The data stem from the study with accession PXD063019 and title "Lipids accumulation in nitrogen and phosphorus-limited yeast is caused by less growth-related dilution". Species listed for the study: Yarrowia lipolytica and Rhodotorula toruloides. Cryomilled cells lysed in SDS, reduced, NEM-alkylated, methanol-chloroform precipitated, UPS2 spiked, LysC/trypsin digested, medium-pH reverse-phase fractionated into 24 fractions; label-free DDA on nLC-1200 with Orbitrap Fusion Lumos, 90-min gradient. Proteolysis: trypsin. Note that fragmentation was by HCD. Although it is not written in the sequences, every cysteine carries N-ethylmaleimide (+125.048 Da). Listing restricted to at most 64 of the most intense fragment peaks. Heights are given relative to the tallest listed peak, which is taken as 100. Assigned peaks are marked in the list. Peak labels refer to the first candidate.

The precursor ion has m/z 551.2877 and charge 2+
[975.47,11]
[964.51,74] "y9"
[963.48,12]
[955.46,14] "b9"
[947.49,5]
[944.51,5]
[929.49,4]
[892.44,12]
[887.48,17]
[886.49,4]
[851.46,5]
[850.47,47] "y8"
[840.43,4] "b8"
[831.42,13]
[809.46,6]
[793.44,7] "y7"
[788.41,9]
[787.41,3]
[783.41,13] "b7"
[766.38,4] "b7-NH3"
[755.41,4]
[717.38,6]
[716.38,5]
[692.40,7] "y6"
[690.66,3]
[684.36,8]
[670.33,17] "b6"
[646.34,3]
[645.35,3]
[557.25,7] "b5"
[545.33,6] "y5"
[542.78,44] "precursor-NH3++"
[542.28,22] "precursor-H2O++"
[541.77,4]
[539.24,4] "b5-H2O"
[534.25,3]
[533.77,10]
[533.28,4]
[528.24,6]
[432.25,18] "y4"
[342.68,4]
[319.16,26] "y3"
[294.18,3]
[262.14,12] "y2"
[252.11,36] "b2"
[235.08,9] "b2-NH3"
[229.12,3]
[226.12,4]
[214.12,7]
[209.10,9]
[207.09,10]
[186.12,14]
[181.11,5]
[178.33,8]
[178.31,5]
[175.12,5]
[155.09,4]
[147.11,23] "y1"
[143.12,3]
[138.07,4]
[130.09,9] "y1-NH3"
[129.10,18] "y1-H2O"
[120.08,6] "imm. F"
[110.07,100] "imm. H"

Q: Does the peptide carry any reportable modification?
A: No modifications to list.

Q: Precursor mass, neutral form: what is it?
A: 1100.561 Da, found by subtracting 1.00728 from the m/z and multiplying the difference by 2.

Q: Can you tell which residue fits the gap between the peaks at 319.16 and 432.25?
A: The observed gap, 113.09, agrees with the residue mass of leucine or isoleucine (L/I), 113.08.

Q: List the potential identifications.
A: HNGTFLLGDK 0.99

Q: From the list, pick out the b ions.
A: b2, b5, b6, b7, b8 and b9.

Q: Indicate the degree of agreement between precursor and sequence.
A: Computed m/z 551.2880, giving -0.6 ppm error.

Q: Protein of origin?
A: Glutathione S-transferase (AAT19DRAFT_8431, A0A2T0AH77, Rhodotorula toruloides), residues 150 to 159 (shared; other genes: 1).